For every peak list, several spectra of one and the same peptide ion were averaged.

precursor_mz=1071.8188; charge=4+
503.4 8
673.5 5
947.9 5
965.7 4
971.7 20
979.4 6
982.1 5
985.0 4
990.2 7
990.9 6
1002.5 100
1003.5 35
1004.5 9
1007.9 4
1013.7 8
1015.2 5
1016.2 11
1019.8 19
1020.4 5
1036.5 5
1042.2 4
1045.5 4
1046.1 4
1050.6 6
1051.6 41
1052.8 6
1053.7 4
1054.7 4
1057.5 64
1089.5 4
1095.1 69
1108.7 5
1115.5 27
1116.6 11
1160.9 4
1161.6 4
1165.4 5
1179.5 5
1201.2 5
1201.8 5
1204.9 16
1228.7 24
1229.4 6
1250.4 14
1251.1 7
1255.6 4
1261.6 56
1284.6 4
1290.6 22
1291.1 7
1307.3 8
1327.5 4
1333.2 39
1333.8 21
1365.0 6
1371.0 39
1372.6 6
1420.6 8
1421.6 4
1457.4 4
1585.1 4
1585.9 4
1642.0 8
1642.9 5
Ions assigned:
* 503.4 = y4
* 673.5 = y6
* 1002.5 = y9
* 1115.5 = y10
* 1228.7 = y11
* 1372.6 = y13
* 1016.2 = y19^2
* 1161.6 = y21^2
* 982.1 = b17^2
* 1046.1 = b18^2
* 1201.2 = b20^2
* 1250.4 = b21^2
* 1307.3 = b22^2
* 971.7 = b25^3
* 1019.8 = b27^3
* 1057.5 = b28^3
* 1642.0 = b29^2
* 1095.1 = b29^3
* 1204.9 = b32^3
* 1261.6 = b34^3
* 1290.6 = b35^3
* 1333.2 = b36^3
* 1371.0 = b37^3
* 1003.5 = y9 isotope
* 1116.6 = y10 isotope
Putative peptide: VFRFSMFKEFLMSGLAAKYFVLNNAGSLIPTMAVSQLR
P(correct): 90%
PTMs: none
Formula: C199H311N49O50S3
Intensity explained: 71%
From protein: Vitellogenin-1 (VTG1, P87498)
Protein positions: 630-667
Taxon: Gallus gallus

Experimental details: The sample was prepared from Gallus gallus. MS2 fragmentation method: CID. MS2 resolution: low (0.5 m/z tolerance).